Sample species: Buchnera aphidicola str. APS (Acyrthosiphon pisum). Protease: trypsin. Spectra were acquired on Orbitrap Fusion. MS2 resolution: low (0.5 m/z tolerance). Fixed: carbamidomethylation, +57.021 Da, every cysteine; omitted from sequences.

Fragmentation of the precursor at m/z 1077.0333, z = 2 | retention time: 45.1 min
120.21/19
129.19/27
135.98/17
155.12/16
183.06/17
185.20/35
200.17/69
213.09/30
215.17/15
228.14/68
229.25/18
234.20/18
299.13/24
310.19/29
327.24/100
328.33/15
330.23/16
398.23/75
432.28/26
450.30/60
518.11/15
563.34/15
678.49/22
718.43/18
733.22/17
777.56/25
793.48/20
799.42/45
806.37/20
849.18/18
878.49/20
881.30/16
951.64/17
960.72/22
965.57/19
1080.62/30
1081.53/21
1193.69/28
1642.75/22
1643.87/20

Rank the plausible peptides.
NLVAIGDNYLDSTVDISESK
Confidence in the match: very high

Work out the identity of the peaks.
y1-18 (129.19) | imm(Y) (135.98) | a2 (200.17) | b2 (228.14) | y2 (234.20) | a3 (299.13) | b3-17 (310.19) | b3 (327.24) | b4 (398.23) | y4-18 (432.28) | y4 (450.30) | y5 (563.34) | y6 (678.49) | y7 (777.56) | y14^2 (793.48) | y8 (878.49) | b9 (960.72) | y9 (965.57) | y10 (1080.62) | y10+i (1081.53) | y11 (1193.69) | y15 (1642.75) | y15+i (1643.87)

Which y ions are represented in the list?
y2, y4, y5, y6, y7, y8, y9, y10, y11, y14 and y15.

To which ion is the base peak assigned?
m/z 327.24 is assigned as b3, that is, the first 3 residues (NLV), charge 1+.

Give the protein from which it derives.
Bifunctional aspartokinase/homoserine dehydrogenase (thrA, P57290), residues 153 to 172.